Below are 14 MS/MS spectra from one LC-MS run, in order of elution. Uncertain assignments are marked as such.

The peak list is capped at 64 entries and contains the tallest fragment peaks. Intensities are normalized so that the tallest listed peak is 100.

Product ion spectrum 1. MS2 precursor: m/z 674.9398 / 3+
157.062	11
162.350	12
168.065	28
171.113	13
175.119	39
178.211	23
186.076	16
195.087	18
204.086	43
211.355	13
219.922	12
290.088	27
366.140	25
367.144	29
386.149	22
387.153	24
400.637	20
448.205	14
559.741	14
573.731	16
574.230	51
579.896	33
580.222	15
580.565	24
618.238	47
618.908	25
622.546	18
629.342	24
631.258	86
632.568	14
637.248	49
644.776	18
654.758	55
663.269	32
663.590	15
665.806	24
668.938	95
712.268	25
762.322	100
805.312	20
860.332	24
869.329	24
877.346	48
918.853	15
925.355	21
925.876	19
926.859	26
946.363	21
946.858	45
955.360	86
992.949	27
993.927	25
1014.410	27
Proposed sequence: IGDQWDKQHDMGHMMR, carrying a calcium ion in place of two protons (+37.947 Da) at an undetermined site
Certainty: 0.90
From protein: Fibronectin (FN1, G7N8U7)
Location: 480-495
Labelled peaks:
157.062	11	none
162.350	12	none
168.065	28	none
171.113	13	b_2+
175.119	39	y_1+
178.211	23	none
186.076	16	none
195.087	18	internal-GH
204.086	43	none
211.355	13	none
219.922	12	none
290.088	27	none
366.140	25	none
367.144	29	none
386.149	22	none
387.153	24	none
400.637	20	none
448.205	14	none
559.741	14	none
573.731	16	b_9++
574.230	51	none
579.896	33	y_13+++
580.222	15	none
580.565	24	none
618.238	47	y_14+++
618.908	25	none
622.546	18	none
629.342	24	none
631.258	86	b_10++
632.568	14	none
637.248	49	y_15+++
644.776	18	none
654.758	55	none
663.269	32	none
663.590	15	none
665.806	24	none
668.938	95	prec-H2O+++
712.268	25	y_11++
762.322	100	y_6+
805.312	20	y_12++
860.332	24	y_7-NH3+
869.329	24	y_13++
877.346	48	y_7+
918.853	15	none
925.355	21	none
925.876	19	none
926.859	26	y_14++
946.363	21	y_15-H2O++
946.858	45	y_15-NH3++
955.360	86	y_15++
992.949	27	none
993.927	25	none
1014.410	27	y_8+

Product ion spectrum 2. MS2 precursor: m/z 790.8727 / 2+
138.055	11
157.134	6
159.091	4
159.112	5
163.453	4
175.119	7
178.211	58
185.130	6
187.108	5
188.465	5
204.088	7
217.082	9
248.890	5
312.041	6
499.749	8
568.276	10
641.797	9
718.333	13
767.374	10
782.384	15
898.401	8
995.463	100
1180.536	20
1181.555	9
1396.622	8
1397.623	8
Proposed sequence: ALSEGQPC(+57.02)GIYTER
Certainty: 0.90
Modified residues: carbamidomethylation on C8
Matched intensity: 51%
Bond coverage: 6 of 13
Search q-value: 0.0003
From protein: Insulin-like growth factor-binding protein 3 (IGFBP3, I0FH47)
Location: 74-87
Cleavage: one end was not made by the enzyme
Labelled peaks:
138.055	11	none
157.134	6	a_2+
159.091	4	none
159.112	5	none
163.453	4	none
175.119	7	y_1+
178.211	58	none
185.130	6	b_2+
187.108	5	none
188.465	5	none
204.088	7	none
217.082	9	internal-SE
248.890	5	none
312.041	6	none
499.749	8	none
568.276	10	y_4+
641.797	9	none
718.333	13	none
767.374	10	none
782.384	15	none
898.401	8	y_7+
995.463	100	y_8+
1180.536	20	y_10+
1181.555	9	none
1396.622	8	y_12+
1397.623	8	y_12+ isotope

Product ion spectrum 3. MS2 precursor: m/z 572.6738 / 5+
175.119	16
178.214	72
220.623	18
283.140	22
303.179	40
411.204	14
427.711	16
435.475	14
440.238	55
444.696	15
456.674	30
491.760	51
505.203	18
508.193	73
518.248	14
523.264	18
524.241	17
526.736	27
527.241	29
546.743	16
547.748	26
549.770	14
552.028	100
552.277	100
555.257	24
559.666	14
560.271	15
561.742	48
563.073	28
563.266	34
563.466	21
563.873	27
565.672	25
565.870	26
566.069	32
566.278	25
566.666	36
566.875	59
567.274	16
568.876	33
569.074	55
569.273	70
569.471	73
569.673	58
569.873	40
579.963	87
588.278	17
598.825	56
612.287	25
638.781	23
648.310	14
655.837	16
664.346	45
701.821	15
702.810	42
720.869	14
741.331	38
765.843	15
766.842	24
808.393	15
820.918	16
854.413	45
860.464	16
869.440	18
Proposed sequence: SGQSEDRQPLPGQQMTLKIEGDHGAR and an aluminium ion in place of three protons (+23.958 Da), position not fixed by the fragments
Certainty: 0.90
Labelled peaks:
175.119	16	y_1+
178.214	72	none
220.623	18	y_4++
283.140	22	internal-PGQ
303.179	40	y_3+
411.204	14	none
427.711	16	y_8++
435.475	14	none
440.238	55	y_4+
444.696	15	none
456.674	30	b_8++
491.760	51	y_9++
505.203	18	b_9++
508.193	73	none
518.248	14	none
523.264	18	none
524.241	17	none
526.736	27	none
527.241	29	none
546.743	16	none
547.748	26	none
549.770	14	none
552.028	100	none
552.277	100	none
555.257	24	none
559.666	14	none
560.271	15	none
561.742	48	b_10++
563.073	28	none
563.266	34	none
563.466	21	none
563.873	27	none
565.672	25	none
565.870	26	none
566.069	32	none
566.278	25	none
566.666	36	none
566.875	59	none
567.274	16	none
568.876	33	none
569.074	55	prec-H2O^5
569.273	70	prec-NH3^5
569.471	73	prec-NH3^5 isotope
569.673	58	prec-NH3^5 2nd isotope
569.873	40	prec-NH3^5 3rd isotope
579.963	87	y_16+++
588.278	17	none
598.825	56	y_11++
612.287	25	y_6+
638.781	23	b_12++
648.310	14	none
655.837	16	y_12-NH3++
664.346	45	y_12++
701.821	15	none
702.810	42	b_13++
720.869	14	none
741.331	38	y_7+
765.843	15	none
766.842	24	b_14++
808.393	15	none
820.918	16	y_15++
854.413	45	y_8+
860.464	16	none
869.440	18	y_16++

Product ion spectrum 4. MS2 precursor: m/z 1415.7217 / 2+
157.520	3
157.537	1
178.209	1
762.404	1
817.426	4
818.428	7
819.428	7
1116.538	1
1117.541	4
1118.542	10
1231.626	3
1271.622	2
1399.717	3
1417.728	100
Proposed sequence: LWISYVN(+0.98)GSLFSETAEKSGQIERSK
Certainty: 0.45
Other candidates: LWISYVNGSLFSETAEKSGQIERSK isolated at M+1 - 0.10; something unlisted - 0.45
Labelled peaks, taking the likeliest candidate:
157.520	3	none
157.537	1	none
178.209	1	none
762.404	1	b_6+
817.426	4	none
818.428	7	none
819.428	7	none
1116.538	1	none
1117.541	4	b_10-NH3+
1118.542	10	none
1231.626	3	none
1271.622	2	none
1399.717	3	none
1417.728	100	none

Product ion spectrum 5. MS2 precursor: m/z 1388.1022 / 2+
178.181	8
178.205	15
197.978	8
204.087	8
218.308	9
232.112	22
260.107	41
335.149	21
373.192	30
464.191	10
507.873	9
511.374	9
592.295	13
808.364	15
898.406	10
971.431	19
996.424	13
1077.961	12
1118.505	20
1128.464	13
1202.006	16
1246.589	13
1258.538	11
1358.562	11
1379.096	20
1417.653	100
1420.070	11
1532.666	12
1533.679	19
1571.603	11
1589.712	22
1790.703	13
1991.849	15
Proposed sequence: C(+57.02)VLFTYGGC(+57.02)QGN(+0.98)GNKFYSEKEC(+57.02)R
Certainty: 0.98
Modified residues: carbamidomethylation on C1, carbamidomethylation on C9, deamidation on N12 and carbamidomethylation on C22
Matched intensity: 83%
Bond coverage: 16 of 22
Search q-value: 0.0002
Labelled peaks:
178.181	8	none
178.205	15	none
197.978	8	none
204.087	8	none
218.308	9	none
232.112	22	a_2+
260.107	41	b_2+
335.149	21	y_2+
373.192	30	b_3+
464.191	10	y_3+
507.873	9	none
511.374	9	none
592.295	13	y_4+
808.364	15	y_6+
898.406	10	b_8+
971.431	19	y_7+
996.424	13	y_17++
1077.961	12	y_18++
1118.505	20	y_8+
1128.464	13	y_19++
1202.006	16	y_20++
1246.589	13	y_9+
1258.538	11	y_21++
1358.562	11	b_12+
1379.096	20	prec-H2O++
1417.653	100	y_11+
1420.070	11	none
1532.666	12	y_12+
1533.679	19	y_12+ isotope
1571.603	11	none
1589.712	22	y_13+
1790.703	13	none
1991.849	15	y_17+

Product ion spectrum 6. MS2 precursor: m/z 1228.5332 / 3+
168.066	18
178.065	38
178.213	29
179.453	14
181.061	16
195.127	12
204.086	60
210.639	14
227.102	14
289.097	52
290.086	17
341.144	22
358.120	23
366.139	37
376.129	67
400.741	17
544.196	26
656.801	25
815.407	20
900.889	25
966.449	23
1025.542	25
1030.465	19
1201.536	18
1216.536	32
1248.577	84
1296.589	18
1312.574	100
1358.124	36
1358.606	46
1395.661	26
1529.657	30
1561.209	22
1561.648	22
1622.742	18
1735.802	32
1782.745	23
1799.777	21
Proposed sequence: C(+57.02)QSWSSMTPHWHEKTPENFPNAGLTM(+15.99)NYC(+57.02)R isolated at M+1
Certainty: 0.90
Modified residues: carbamidomethylation on C1, oxidation on M26 and carbamidomethylation on C29
Matched intensity: 48%
Bond coverage: 8 of 29
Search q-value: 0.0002
From protein: Plasminogen (PLG, P12545)
Location: 398-427
Labelled peaks:
168.066	18	none
178.065	38	none
178.213	29	none
179.453	14	none
181.061	16	none
195.127	12	none
204.086	60	none
210.639	14	none
227.102	14	none
289.097	52	b_2+
290.086	17	none
341.144	22	internal-PEN
358.120	23	b_3-H2O+
366.139	37	none
376.129	67	b_3+
400.741	17	none
544.196	26	b_4-H2O+
656.801	25	y_11++
815.407	20	none
900.889	25	none
966.449	23	y_8-CH4SO+
1025.542	25	none
1030.465	19	y_8+
1201.536	18	none
1216.536	32	none
1248.577	84	y_11-CH4SO+
1296.589	18	none
1312.574	100	y_11+
1358.124	36	y_22++
1358.606	46	none
1395.661	26	none
1529.657	30	none
1561.209	22	y_26++
1561.648	22	none
1622.742	18	none
1735.802	32	none
1782.745	23	b_14+
1799.777	21	y_15+

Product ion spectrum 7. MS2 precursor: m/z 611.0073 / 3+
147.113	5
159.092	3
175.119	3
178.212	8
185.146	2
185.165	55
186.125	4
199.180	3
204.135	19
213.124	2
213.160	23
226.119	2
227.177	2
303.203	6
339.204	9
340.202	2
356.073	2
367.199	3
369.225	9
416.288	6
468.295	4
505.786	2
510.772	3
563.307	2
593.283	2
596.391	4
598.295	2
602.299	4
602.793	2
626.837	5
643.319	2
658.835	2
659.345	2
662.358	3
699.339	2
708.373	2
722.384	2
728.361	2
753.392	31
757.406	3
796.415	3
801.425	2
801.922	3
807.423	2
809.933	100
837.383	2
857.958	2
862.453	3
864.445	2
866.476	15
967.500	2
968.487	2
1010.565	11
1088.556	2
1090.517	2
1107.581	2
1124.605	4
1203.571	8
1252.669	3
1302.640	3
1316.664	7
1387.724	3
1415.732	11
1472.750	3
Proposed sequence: VLLD(-18.01)GVQNPRPEDLVGK
Certainty: 0.85
Other candidates: something unlisted - 0.15
Modified residues: dehydration on D4
Matched intensity: 72%
Bond coverage: 11 of 16
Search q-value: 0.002
Labelled peaks:
147.113	5	y_1+
159.092	3	none
175.119	3	none
178.212	8	none
185.146	2	none
185.165	55	a_2+
186.125	4	y_2-H2O+
199.180	3	internal-LL-CO
204.135	19	y_2+
213.124	2	none
213.160	23	b_2+
226.119	2	none
227.177	2	internal-LL
303.203	6	y_3+
339.204	9	none
340.202	2	none
356.073	2	none
367.199	3	internal-LD(-18.01)GV
369.225	9	none
416.288	6	y_4+
468.295	4	none
505.786	2	y_9++
510.772	3	none
563.307	2	none
593.283	2	none
596.391	4	none
598.295	2	none
602.299	4	none
602.793	2	none
626.837	5	y_11++
643.319	2	none
658.835	2	none
659.345	2	none
662.358	3	none
699.339	2	none
708.373	2	b_13++
722.384	2	none
728.361	2	none
753.392	31	y_14++
757.406	3	y_7+
796.415	3	none
801.425	2	y_15-NH3++
801.922	3	y_15-NH3++ isotope
807.423	2	none
809.933	100	y_15++
837.383	2	none
857.958	2	y_16-NH3++
862.453	3	none
864.445	2	none
866.476	15	y_16++
967.500	2	none
968.487	2	none
1010.565	11	y_9+
1088.556	2	none
1090.517	2	none
1107.581	2	y_10-NH3+
1124.605	4	y_10+
1203.571	8	none
1252.669	3	y_11+
1302.640	3	none
1316.664	7	none
1387.724	3	none
1415.732	11	b_13+
1472.750	3	none

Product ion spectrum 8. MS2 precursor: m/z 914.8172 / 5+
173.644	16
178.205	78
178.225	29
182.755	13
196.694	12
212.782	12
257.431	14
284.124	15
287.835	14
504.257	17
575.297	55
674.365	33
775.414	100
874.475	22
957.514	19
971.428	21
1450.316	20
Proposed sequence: NPDSSTTGPWC(+57.02)YTTDPTVRREEC(+57.02)SIPVC(+57.02)GQDQVTVAMTPR isolated at M+1
Certainty: 0.55
Other candidates: something unlisted - 0.45
Labelled peaks:
173.644	16	none
178.205	78	none
178.225	29	none
182.755	13	none
196.694	12	none
212.782	12	none
257.431	14	none
284.124	15	none
287.835	14	none
504.257	17	y_4+
575.297	55	y_5+
674.365	33	y_6+
775.414	100	y_7+
874.475	22	y_8+
957.514	19	none
971.428	21	none
1450.316	20	none

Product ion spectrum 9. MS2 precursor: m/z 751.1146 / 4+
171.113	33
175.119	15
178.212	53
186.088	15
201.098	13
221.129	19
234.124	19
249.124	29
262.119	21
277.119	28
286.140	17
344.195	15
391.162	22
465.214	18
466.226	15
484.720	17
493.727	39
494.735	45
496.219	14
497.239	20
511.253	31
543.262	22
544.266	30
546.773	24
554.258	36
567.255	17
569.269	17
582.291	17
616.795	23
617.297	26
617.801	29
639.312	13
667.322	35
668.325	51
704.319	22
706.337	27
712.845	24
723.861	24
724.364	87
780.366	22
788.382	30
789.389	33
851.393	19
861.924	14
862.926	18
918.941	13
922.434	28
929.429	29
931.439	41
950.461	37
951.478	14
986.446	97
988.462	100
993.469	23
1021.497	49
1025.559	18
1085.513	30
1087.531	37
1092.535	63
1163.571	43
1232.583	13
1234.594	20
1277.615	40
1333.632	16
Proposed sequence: none found

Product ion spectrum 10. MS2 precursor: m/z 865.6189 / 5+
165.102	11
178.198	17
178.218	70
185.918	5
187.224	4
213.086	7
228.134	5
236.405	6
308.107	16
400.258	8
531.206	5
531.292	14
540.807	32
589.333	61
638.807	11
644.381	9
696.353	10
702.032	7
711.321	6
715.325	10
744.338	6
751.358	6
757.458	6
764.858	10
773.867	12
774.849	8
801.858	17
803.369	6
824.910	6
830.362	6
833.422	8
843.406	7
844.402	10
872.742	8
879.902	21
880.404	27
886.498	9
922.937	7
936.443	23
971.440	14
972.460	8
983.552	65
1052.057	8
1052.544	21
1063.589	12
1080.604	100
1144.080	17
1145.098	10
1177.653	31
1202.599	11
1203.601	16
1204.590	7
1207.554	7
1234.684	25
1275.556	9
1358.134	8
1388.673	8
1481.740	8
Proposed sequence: VGPNSVQC(+57.02)YHFGLSPDLPTC(+57.02)KEQVQSC(+57.02)GPPPELLNGNVK isolated at M+1
Certainty: 0.85
Other candidates: something unlisted - 0.15
Modified residues: carbamidomethylation on C8, carbamidomethylation on C20 and carbamidomethylation on C27
Matched intensity: 53%
Bond coverage: 12 of 38
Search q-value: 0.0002
From protein: Complement factor H (CFH, H9H3P6)
Location: 604-642
Labelled peaks:
165.102	11	none
178.198	17	none
178.218	70	none
185.918	5	none
187.224	4	none
213.086	7	internal-PD
228.134	5	internal-VQ
236.405	6	none
308.107	16	none
400.258	8	none
531.206	5	none
531.292	14	y_5+
540.807	32	y_10++
589.333	61	y_11++
638.807	11	none
644.381	9	y_6+
696.353	10	none
702.032	7	none
711.321	6	none
715.325	10	none
744.338	6	internal-PTC(+57.02)KEQ
751.358	6	none
757.458	6	y_7+
764.858	10	b_14-H2O++
773.867	12	b_14++
774.849	8	none
801.858	17	none
803.369	6	none
824.910	6	none
830.362	6	none
833.422	8	none
843.406	7	none
844.402	10	none
872.742	8	none
879.902	21	b_16++
880.404	27	b_16++ isotope
886.498	9	y_8+
922.937	7	none
936.443	23	b_17++
971.440	14	none
972.460	8	none
983.552	65	y_9+
1052.057	8	none
1052.544	21	none
1063.589	12	y_10-NH3+
1080.604	100	y_10+
1144.080	17	none
1145.098	10	none
1177.653	31	y_11+
1202.599	11	none
1203.601	16	none
1204.590	7	none
1207.554	7	none
1234.684	25	y_12+
1275.556	9	none
1358.134	8	none
1388.673	8	none
1481.740	8	y_14+

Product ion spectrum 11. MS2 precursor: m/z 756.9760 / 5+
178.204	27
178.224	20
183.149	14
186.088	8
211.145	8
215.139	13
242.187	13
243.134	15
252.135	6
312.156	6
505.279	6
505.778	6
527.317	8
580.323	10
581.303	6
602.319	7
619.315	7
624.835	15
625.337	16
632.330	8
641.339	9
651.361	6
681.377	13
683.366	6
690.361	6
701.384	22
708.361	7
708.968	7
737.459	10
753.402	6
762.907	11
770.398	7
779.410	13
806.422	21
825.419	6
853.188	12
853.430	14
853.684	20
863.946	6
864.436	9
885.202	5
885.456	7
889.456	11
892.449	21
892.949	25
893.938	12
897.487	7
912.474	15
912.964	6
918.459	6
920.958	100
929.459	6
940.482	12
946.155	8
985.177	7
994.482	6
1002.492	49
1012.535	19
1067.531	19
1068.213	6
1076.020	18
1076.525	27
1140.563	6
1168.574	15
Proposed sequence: IEGSSKVPVDPATYGQFYGGDSYIILYNYRHGGR isolated at M+1
Certainty: 0.90
Modified residues: none
Matched intensity: 53%
Bond coverage: 15 of 33
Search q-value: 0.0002
Labelled peaks:
178.204	27	none
178.224	20	none
183.149	14	none
186.088	8	internal-GQ
211.145	8	none
215.139	13	a_2+
242.187	13	none
243.134	15	b_2+
252.135	6	none
312.156	6	internal-PVD
505.279	6	none
505.778	6	none
527.317	8	none
580.323	10	none
581.303	6	none
602.319	7	b_6+
619.315	7	none
624.835	15	y_10++
625.337	16	y_10++ isotope
632.330	8	b_13-H2O++
641.339	9	b_13++
651.361	6	none
681.377	13	y_11++
683.366	6	b_7-H2O+
690.361	6	none
701.384	22	b_7+
708.361	7	none
708.968	7	none
737.459	10	none
753.402	6	none
762.907	11	y_12++
770.398	7	none
779.410	13	none
806.422	21	y_13++
825.419	6	none
853.188	12	none
853.430	14	none
853.684	20	none
863.946	6	y_14++
864.436	9	none
885.202	5	none
885.456	7	none
889.456	11	none
892.449	21	y_15++
892.949	25	y_15++ isotope
893.938	12	none
897.487	7	none
912.474	15	none
912.964	6	none
918.459	6	none
920.958	100	y_16++
929.459	6	none
940.482	12	none
946.155	8	none
985.177	7	none
994.482	6	none
1002.492	49	y_17++
1012.535	19	b_10+
1067.531	19	none
1068.213	6	none
1076.020	18	y_18++
1076.525	27	y_18++ isotope
1140.563	6	none
1168.574	15	y_20++

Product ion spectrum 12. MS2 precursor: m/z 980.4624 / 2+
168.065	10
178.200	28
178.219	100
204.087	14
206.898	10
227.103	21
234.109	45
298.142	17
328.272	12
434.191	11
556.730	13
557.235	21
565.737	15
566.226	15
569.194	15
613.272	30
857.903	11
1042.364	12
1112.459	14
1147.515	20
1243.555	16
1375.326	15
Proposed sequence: C(+39.99)AGPEAM(+15.99)KGQTLLAVAESQ
Certainty: 0.30
Other candidates: something unlisted - 0.70
Labelled peaks:
168.065	10	none
178.200	28	none
178.219	100	none
204.087	14	none
206.898	10	none
227.103	21	none
234.109	45	y_2+
298.142	17	internal-PEA
328.272	12	none
434.191	11	y_4+
556.730	13	b_11-H2O++
557.235	21	none
565.737	15	b_11++
566.226	15	none
569.194	15	none
613.272	30	b_12-H2O++
857.903	11	none
1042.364	12	none
1112.459	14	b_11-H2O+
1147.515	20	none
1243.555	16	b_12+
1375.326	15	none

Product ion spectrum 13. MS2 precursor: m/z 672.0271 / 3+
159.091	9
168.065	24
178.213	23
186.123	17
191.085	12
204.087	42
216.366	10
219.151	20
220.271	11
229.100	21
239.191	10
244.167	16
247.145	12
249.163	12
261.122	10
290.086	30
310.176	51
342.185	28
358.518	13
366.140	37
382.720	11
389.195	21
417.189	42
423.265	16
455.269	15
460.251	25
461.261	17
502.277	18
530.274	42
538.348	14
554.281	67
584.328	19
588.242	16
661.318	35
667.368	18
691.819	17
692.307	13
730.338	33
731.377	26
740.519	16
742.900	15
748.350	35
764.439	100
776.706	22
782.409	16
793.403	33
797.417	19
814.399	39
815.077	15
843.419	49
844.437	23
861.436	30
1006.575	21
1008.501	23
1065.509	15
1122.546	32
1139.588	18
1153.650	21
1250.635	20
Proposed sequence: (-18.01)-EPAHLMSLFGGKPMIIYK
Certainty: 0.70
Other candidates: something unlisted - 0.30
Labelled peaks:
159.091	9	none
168.065	24	none
178.213	23	none
186.123	17	internal-GK
191.085	12	b_2-H2O+
204.087	42	none
216.366	10	none
219.151	20	none
220.271	11	none
229.100	21	internal-PM
239.191	10	none
244.167	16	none
247.145	12	none
249.163	12	none
261.122	10	none
290.086	30	none
310.176	51	y_2+
342.185	28	internal-PMI
358.518	13	none
366.140	37	none
382.720	11	y_6++
389.195	21	a_4+
417.189	42	b_4+
423.265	16	y_3+
455.269	15	internal-PMII
460.251	25	none
461.261	17	none
502.277	18	a_5+
530.274	42	b_5+
538.348	14	none
554.281	67	none
584.328	19	none
588.242	16	none
661.318	35	b_6+
667.368	18	none
691.819	17	none
692.307	13	none
730.338	33	b_7-H2O+
731.377	26	none
740.519	16	none
742.900	15	y_13++
748.350	35	b_7+
764.439	100	y_6+
776.706	22	none
782.409	16	none
793.403	33	none
797.417	19	none
814.399	39	none
815.077	15	none
843.419	49	b_8-H2O+
844.437	23	b_16-NH3++
861.436	30	b_8+
1006.575	21	y_9+
1008.501	23	b_9+
1065.509	15	b_10+
1122.546	32	b_11+
1139.588	18	none
1153.650	21	y_10+
1250.635	20	b_12+

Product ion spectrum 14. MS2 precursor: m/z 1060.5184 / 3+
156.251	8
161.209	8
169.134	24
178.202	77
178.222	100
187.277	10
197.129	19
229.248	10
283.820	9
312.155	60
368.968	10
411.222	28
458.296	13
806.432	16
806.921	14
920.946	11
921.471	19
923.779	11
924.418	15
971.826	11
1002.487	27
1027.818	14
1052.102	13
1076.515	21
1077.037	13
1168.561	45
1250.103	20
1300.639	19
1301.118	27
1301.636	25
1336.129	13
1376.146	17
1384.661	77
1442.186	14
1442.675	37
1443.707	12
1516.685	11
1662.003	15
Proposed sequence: VPVDPATYGQFYGGDSYIILYNYRHGGR isolated at M+1
Certainty: 0.90
Modified residues: none
Matched intensity: 48%
Bond coverage: 10 of 27
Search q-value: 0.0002
Labelled peaks:
156.251	8	none
161.209	8	none
169.134	24	a_2+
178.202	77	none
178.222	100	none
187.277	10	none
197.129	19	b_2+
229.248	10	none
283.820	9	none
312.155	60	internal-PVD
368.968	10	none
411.222	28	b_4+
458.296	13	none
806.432	16	y_13++
806.921	14	none
920.946	11	y_16++
921.471	19	none
923.779	11	none
924.418	15	none
971.826	11	none
1002.487	27	y_17++
1027.818	14	none
1052.102	13	none
1076.515	21	none
1077.037	13	none
1168.561	45	y_20++
1250.103	20	y_21++
1300.639	19	y_22++
1301.118	27	none
1301.636	25	none
1336.129	13	y_23++
1376.146	17	y_24-NH3++
1384.661	77	y_24++
1442.186	14	y_25++
1442.675	37	y_25++ isotope
1443.707	12	none
1516.685	11	none
1662.003	15	none

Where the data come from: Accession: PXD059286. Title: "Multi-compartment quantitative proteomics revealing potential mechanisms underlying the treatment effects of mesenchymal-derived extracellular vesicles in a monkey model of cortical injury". Species: Macaca mulatta. The sample: material: depleted plasma; health: cortical injury of primary motor cortex; time: 14 days after injury (before second infusion). Proteins were digested with trypsin. The instrument was Orbitrap Fusion Lumos, and the fragmentation method was HCD.